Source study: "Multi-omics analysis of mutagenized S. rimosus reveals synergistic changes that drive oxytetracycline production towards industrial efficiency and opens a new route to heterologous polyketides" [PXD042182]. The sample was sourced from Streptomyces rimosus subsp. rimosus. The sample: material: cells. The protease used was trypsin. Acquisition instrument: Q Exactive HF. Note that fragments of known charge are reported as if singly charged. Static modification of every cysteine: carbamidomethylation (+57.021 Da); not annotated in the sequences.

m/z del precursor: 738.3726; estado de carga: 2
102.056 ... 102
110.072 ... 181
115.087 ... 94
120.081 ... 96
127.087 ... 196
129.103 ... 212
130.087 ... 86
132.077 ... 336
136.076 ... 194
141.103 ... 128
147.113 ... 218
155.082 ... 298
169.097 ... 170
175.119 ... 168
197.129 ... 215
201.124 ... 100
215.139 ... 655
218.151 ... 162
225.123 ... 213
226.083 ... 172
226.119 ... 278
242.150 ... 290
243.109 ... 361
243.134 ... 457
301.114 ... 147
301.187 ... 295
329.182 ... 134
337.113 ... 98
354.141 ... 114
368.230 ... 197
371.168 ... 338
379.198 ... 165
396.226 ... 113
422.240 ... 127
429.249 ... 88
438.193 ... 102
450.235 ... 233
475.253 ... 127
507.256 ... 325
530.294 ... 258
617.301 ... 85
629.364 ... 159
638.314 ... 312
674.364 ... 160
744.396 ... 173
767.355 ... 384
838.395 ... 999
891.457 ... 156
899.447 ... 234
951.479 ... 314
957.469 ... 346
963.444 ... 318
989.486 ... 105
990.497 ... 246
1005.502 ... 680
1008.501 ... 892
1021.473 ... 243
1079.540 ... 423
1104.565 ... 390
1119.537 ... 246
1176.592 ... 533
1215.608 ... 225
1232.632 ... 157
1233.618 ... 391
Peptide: ELGPAGLAEYQEAK
ID confidence: secure
Other possibilities: -
Modifications: none; Share of listed intensity explained: 58%; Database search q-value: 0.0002; Source protein: Betaine aldehyde dehydrogenase (gbsA1, A0ABY3YVS5); Protein positions: 495-508; Organism: Streptomyces rimosus; Observed mass: 1474.731 Da; Order not fixed by the main ion series: E1-L2, Q11-E12
Annotated peaks: 147.11 [y1] | 218.15 [y2] | 475.25 [y4] | 638.31 [y5] | 767.36 [y6] | 838.40 [y7] | 951.48 [y8] | 1008.50 [y9] | 1079.54 [y10] | 1176.59 [y11] | 1233.62 [y12] | 243.13 [b2] | 129.10 [y1-H2O] | 130.09 [y1-NH3] | 201.12 [y2-NH3] | 329.18 [y3-H2O] | 990.50 [y9-H2O] | 1215.61 [y12-H2O] | 225.12 [b2-H2O] | 379.20 [b4-H2O] | 450.24 [b5-H2O] | 507.26 [b6-H2O] | 102.06 [a1] | 215.14 [a2] | 127.09 [internal GP-CO] | 141.10 [internal PA-CO] | 155.08 [internal GP] | 169.10 [internal PA] | 226.12 [internal GPA] | 242.15 [internal AGL] | 136.08 [immonium Y]